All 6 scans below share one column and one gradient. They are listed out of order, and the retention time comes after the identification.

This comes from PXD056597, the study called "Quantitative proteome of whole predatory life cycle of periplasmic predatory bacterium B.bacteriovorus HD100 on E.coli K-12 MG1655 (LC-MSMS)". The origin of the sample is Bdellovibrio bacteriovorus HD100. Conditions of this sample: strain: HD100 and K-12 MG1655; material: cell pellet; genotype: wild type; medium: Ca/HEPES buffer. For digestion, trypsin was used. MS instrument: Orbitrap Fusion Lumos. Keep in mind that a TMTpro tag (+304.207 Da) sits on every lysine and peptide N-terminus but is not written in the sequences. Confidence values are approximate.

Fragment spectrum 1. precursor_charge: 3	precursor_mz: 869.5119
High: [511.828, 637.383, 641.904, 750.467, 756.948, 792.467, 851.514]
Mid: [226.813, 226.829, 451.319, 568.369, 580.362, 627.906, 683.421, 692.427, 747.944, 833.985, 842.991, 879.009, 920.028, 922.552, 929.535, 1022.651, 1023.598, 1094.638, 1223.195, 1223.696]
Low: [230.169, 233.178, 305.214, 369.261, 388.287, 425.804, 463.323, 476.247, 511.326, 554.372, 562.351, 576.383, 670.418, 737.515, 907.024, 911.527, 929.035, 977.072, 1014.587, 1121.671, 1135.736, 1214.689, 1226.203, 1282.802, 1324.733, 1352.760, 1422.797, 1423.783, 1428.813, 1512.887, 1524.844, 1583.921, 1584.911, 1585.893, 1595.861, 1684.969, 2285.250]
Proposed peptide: KLGDLFTEATATIGEK (very high)
Assignments:
637.383  y(3)
511.828  b(4)++
756.948  b(8)++
792.467  b(9)++
641.904  b(6)++
750.467  y(4)
851.514  y(5)
451.319  y(1)
842.991  b(10)++
920.028  b(12)-H2O++
833.985  b(10)-H2O++
692.427  b(7)++
568.369  b(5)++
922.552  y(6)
1023.598  y(7)
580.362  y(2)
929.535  b(12)++ isotope
747.944  b(8)-H2O++
1094.638  y(8)
1022.651  b(4)
683.421  b(7)-H2O++
737.515  b(1)
929.035  b(12)++
305.214  cleaved tag
1135.736  b(5)
1282.802  b(6)
369.261  b(1)++
1324.733  y(10)
425.804  b(2)++
1512.887  b(8)
1684.969  b(10)
1583.921  b(9)
562.351  y(2)-H2O
RT: 86.2 min

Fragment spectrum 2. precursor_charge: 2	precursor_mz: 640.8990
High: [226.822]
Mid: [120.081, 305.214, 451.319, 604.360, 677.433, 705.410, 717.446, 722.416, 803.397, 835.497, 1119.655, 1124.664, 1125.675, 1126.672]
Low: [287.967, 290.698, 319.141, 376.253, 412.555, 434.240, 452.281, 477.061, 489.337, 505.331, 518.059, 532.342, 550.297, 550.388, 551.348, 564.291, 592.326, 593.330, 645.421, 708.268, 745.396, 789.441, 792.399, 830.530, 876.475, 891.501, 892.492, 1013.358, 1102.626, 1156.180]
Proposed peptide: ALDILYLR (very high)
Assignments:
677.433  y(5)
604.360  b(3)
717.446  b(4)
305.214  cleaved tag
830.530  b(5)
376.253  b(1)
434.240  y(3)-NH3
489.337  b(2)
RT: 85.5 min

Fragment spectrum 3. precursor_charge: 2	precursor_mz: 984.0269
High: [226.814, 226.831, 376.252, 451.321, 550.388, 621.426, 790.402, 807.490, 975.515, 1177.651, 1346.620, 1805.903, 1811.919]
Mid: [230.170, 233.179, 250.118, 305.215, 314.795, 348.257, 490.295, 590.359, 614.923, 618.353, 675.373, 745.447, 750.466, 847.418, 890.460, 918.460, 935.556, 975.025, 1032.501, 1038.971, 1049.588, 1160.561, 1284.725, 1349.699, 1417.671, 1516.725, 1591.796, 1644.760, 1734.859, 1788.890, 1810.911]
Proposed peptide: ANQGDGANQGEAVK (very high)
Assignments:
451.321  y(1)
790.402  b(5)
975.515  precursor-NH3++
621.426  y(3)
1177.651  y(9)
807.490  y(5)
550.388  y(2)
376.252  b(1)
1346.620  b(11)
618.353  b(3)
1516.725  b(13)
1032.501  b(8)
1049.588  y(7)
918.460  b(7)
490.295  b(2)
1349.699  y(11)
1160.561  b(9)
975.025  precursor-H2O++
935.556  y(6)
590.359  a(3)
348.257  a(1)
305.215  cleaved tag
1591.796  y(13)
1417.671  b(12)
847.418  b(6)
675.373  b(4)
890.460  a(7)
750.466  y(4)
RT: 36.9 min

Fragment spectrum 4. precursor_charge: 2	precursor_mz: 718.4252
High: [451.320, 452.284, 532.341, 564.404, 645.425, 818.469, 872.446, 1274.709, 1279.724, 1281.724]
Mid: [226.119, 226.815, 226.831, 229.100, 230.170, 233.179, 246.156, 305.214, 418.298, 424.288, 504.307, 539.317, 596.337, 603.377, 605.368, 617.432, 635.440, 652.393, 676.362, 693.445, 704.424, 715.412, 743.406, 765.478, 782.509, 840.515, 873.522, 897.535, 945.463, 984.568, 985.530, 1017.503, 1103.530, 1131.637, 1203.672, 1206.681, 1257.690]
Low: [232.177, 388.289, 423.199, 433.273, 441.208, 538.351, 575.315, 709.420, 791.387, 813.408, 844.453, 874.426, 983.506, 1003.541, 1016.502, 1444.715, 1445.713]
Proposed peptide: FSGFELK (very high)
Assignments:
451.320  y(1)
872.446  b(5)
564.404  y(2)
452.284  b(1)
984.568  y(6)
985.530  b(6)
305.214  cleaved tag
693.445  y(3)
897.535  y(5)
743.406  b(4)
424.288  a(1)
715.412  a(4)
539.317  b(2)
596.337  b(3)
840.515  y(4)
709.420  precursor-H2O++
844.453  a(5)
Likely also present: QAVTNPQNTLFAIK, 3+, precursor 718.42. Ions: b(2) 504.307, b(3) 603.377, y(3) 635.440, b(4) 704.424, y(4) 782.509, b(5) 818.469
RT: 77.7 min

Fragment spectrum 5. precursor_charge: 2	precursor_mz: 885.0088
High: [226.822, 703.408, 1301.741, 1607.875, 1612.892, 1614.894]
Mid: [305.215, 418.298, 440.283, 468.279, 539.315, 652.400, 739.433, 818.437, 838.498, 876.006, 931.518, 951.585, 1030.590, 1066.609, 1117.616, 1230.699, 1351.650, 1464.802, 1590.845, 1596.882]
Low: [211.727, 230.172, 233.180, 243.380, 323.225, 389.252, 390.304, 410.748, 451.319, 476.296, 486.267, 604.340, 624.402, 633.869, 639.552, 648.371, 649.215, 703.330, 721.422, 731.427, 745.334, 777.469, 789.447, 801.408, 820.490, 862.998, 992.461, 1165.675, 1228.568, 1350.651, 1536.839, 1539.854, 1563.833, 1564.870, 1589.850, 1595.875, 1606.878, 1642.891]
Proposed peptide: YALSVIDVTNTLR (very high)
Assignments:
703.408  y(6)
1301.741  y(12)
1117.616  y(10)
1066.609  b(7)
539.315  b(2)
468.279  b(1)
1230.699  y(11)
838.498  b(5)
739.433  b(4)
652.400  b(3)
305.215  cleaved tag
1030.590  y(9)
931.518  y(8)
951.585  b(6)
1464.802  b(11)-NH3
440.283  a(1)
818.437  y(7)
876.006  precursor-H2O++
820.490  b(5)-H2O
721.422  b(4)-H2O
1165.675  b(8)
604.340  y(5)
486.267  y(4)-NH3
389.252  y(3)
624.402  a(3)
801.408  y(7)-NH3
RT: 84.9 min

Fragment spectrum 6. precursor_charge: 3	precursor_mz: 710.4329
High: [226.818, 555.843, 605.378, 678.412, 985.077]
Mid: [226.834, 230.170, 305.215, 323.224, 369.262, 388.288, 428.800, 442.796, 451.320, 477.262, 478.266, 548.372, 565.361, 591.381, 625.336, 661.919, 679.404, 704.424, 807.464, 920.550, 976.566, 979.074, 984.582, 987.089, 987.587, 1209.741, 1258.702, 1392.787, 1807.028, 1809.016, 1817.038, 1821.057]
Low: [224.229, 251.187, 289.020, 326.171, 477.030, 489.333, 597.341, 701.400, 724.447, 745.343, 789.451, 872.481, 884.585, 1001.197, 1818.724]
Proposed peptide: KFPEVIQNNK (very high)
Assignments:
555.843  b(4)++
605.378  b(5)++
451.320  y(1)
442.796  b(2)++
679.404  y(3)
661.919  b(6)++
807.464  y(4)
305.215  cleaved tag
565.361  y(2)
369.262  b(1)++
920.550  y(5)
1392.787  y(9)
704.424  precursor-H2O+++
1209.741  b(5)
884.585  b(2)
789.451  y(4)-H2O
326.171  internal PEV
RT: 62.2 min